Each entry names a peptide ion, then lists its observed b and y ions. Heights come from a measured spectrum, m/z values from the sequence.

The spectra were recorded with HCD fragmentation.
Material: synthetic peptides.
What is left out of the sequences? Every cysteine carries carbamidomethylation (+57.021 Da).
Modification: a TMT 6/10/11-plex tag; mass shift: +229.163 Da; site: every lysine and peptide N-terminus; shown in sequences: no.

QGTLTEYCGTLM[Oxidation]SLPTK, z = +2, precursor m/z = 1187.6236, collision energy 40
574.376; I=100 (y3)
376.276; I=52 (y1)
859.472; I=39 (b6)
516.298; I=36 (b3)
629.382; I=31 (b4)
358.229; I=30 (b1)
730.430; I=23 (b5)
1022.536; I=20 (b7)
687.460; I=18 (y4)
415.250; I=15 (b2)
477.323; I=13 (y2)
774.492; I=10 (y5)
1182.566; I=10 (b8)
1453.719; I=6 (b11)
1239.588; I=5 (b9)
1340.635; I=5 (b10)

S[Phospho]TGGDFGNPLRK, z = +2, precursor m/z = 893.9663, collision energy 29
530.827; I=100 (y7^2+)
1060.646; I=99 (y7)
376.276; I=70 (y1)
695.886; I=44 (y11^2+)
727.286; I=35 (b5)
742.514; I=34 (y4)
397.169; I=19 (b1)
1390.764; I=15 (y11)
913.578; I=14 (y6)
1289.716; I=14 (y10)
645.362; I=13 (y10^2+)
532.377; I=7 (y2)
1045.419; I=6 (b8)
1232.695; I=6 (y9)
616.851; I=5 (y9^2+)

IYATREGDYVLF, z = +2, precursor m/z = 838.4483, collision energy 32
568.301; I=100 (b8^2+)
755.909; I=64 (b11^2+)
699.367; I=62 (b10^2+)
649.833; I=29 (b9^2+)
1333.642; I=21 (y11)
343.254; I=17 (b1)
279.170; I=9 (y2)
1397.726; I=8 (b10)
506.318; I=6 (b2)
1135.594; I=6 (b8)
577.355; I=5 (b3)
1170.579; I=5 (y10)
1298.658; I=5 (b9)
166.086; I=4 (y1)
678.402; I=4 (b4)
482.277; I=3 (b6^2+)
1099.542; I=3 (y9)
998.494; I=2 (y8)
510.787; I=1 (b7^2+)
1510.810; I=1 (b11)

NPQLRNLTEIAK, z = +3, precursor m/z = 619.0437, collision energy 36
756.459; I=100 (y11^2+)
344.213; I=69 (b1)
447.313; I=55 (y2)
560.397; I=46 (y3)
376.276; I=41 (y1)
648.367; I=41 (b9^2+)
790.487; I=37 (y5)
689.440; I=27 (y4)
569.324; I=26 (b3)
419.758; I=24 (b5^2+)
682.409; I=15 (b4)
704.909; I=15 (b10^2+)
1017.614; I=14 (y7)
476.780; I=13 (b6^2+)
903.571; I=13 (y6)
740.428; I=12 (b11^2+)
533.322; I=9 (b7^2+)
1295.727; I=9 (b9)
583.846; I=7 (b8^2+)
587.361; I=6 (y8^2+)
441.266; I=5 (b2)
952.553; I=5 (b6)
643.903; I=4 (y9^2+)
1479.848; I=4 (b11)
1408.811; I=3 (b10)
1166.684; I=2 (b8)

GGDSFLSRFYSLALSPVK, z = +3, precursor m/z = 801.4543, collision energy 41
376.276; I=100 (y1)
572.397; I=78 (y3)
459.240; I=57 (b3)
659.429; I=45 (y4)
693.341; I=41 (b5)
815.925; I=26 (b13^2+)
806.425; I=24 (b6)
780.406; I=18 (b12^2+)
475.344; I=17 (y2)
546.272; I=17 (b4)
723.864; I=15 (b11^2+)
772.513; I=15 (y5)
843.550; I=13 (y6)
872.467; I=13 (b14^2+)
525.282; I=10 (b8^2+)
915.983; I=10 (b15^2+)
893.457; I=8 (b7)
972.561; I=8 (y15^2+)
286.702; I=7 (y3^2+)
287.192; I=5 (b1)
680.348; I=5 (b10^2+)
344.213; I=4 (b2)
956.634; I=4 (y7)
1043.666; I=4 (y8)
330.218; I=3 (y4^2+)
1353.798; I=3 (y10)

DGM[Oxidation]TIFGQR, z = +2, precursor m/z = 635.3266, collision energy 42
620.352; I=100 (y5)
175.119; I=94 (y1)
345.197; I=50 (b1)
721.399; I=26 (y6)
402.219; I=24 (b2)
360.199; I=15 (y3)
507.267; I=15 (y4)
650.302; I=15 (b4)
303.178; I=9 (y2)
549.254; I=9 (b3)
763.386; I=9 (b5)

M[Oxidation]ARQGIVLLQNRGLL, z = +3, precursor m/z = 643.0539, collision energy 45
813.494; I=100 (y7)
700.410; I=86 (y6)
926.578; I=81 (y8)
775.978; I=65 (y14^2+)
1025.647; I=57 (y9)
572.352; I=38 (y5)
1195.752; I=25 (y11)
132.102; I=22 (y1)
501.292; I=22 (b7^2+)
557.834; I=20 (b8^2+)
458.309; I=18 (y4)
1323.811; I=18 (y12)
740.460; I=16 (y13^2+)
245.186; I=11 (y2)
377.206; I=10 (b1)
451.758; I=9 (b6^2+)
614.376; I=8 (b9^2+)
1138.731; I=8 (y10)
302.676; I=6 (b3^2+)
448.243; I=6 (b2)
395.216; I=5 (b5^2+)
302.207; I=3 (y3)

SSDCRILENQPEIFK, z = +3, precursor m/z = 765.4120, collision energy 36
519.261; I=100 (b3)
862.524; I=90 (y5)
888.487; I=77 (y12^2+)
523.344; I=56 (y2)
376.276; I=54 (y1)
636.428; I=41 (y3)
829.904; I=41 (b12^2+)
716.856; I=38 (b10^2+)
1061.561; I=28 (b7)
595.805; I=23 (b8^2+)
418.200; I=21 (b5^2+)
652.827; I=21 (b9^2+)
886.446; I=18 (b13^2+)
1104.625; I=13 (y7)
317.202; I=10 (b1)
431.765; I=10 (y5^2+)
1304.647; I=10 (b9)
1432.705; I=10 (b10)
989.517; I=8 (y14^2+)
1658.801; I=8 (b12)
474.742; I=5 (b6^2+)
679.292; I=5 (b4)
959.980; I=5 (b14^2+)
1190.604; I=5 (b8)
1233.668; I=5 (y8)
1346.752; I=5 (y9)
404.234; I=3 (b2)
531.284; I=3 (b7^2+)
835.393; I=3 (b5)
946.001; I=3 (y13^2+)